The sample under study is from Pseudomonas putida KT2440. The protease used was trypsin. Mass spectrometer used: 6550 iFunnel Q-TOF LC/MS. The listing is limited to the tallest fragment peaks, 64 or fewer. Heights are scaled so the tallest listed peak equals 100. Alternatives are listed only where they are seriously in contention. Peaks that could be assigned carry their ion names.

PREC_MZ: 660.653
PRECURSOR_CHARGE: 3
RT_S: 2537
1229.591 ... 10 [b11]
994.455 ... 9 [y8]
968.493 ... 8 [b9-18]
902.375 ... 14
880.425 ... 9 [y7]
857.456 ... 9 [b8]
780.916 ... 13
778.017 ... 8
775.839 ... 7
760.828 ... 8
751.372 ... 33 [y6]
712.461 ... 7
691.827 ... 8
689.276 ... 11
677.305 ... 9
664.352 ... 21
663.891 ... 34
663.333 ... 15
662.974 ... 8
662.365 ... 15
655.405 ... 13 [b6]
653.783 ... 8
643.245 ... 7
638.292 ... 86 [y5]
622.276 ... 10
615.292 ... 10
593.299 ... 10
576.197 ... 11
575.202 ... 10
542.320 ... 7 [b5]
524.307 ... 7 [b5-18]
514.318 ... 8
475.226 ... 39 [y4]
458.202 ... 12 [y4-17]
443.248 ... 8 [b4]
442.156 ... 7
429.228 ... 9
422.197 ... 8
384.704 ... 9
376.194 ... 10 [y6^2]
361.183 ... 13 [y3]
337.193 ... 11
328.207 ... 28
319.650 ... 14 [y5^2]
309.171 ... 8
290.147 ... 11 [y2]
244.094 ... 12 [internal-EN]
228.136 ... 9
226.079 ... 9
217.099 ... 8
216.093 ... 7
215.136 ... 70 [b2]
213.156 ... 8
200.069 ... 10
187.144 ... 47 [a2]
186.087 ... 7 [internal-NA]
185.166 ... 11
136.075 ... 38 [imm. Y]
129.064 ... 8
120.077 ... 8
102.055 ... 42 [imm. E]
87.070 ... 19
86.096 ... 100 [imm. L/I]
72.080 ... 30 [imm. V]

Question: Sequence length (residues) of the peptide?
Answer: Residues: 17.

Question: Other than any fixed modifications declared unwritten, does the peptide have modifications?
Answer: No modifications to list.

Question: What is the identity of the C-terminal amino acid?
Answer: Arginine, R.

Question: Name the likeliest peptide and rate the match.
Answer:
* TLLDVLDSENELYNADR (very strong, 99%)